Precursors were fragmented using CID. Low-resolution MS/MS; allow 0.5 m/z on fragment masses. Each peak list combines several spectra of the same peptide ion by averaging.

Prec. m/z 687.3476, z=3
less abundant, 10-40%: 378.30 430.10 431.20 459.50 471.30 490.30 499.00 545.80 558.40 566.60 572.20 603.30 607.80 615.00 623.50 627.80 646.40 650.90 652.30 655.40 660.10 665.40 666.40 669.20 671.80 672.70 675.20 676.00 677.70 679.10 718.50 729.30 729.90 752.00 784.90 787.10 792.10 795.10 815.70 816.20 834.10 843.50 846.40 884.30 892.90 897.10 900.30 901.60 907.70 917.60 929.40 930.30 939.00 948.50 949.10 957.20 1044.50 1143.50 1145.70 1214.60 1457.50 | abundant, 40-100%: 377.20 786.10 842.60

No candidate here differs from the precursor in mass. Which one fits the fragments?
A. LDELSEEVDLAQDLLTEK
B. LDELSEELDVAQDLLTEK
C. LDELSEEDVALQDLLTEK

Which one? B, LDELSEELDVAQDLLTEK.

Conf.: 0.99
Ion assignments:
842.60 → b15²⁺
786.10 → b14²⁺
377.20 → y3
846.40 → y7
1044.50 → b9
917.60 → y8
671.80 → b12²⁺
729.30 → b13²⁺
718.50 → y6
490.30 → y4
459.50 → y8²⁺
816.20 → b7
607.80 → b11²⁺
892.90 → b16²⁺
929.40 → b8
603.30 → y5
1457.50 → b13
1143.50 → b10
572.20 → b10²⁺
1214.60 → b11
558.40 → b5
948.50 → b17-H2O²⁺
471.30 → b4
378.30 → y3+i
752.00 → y13²⁺
566.60 → y10²⁺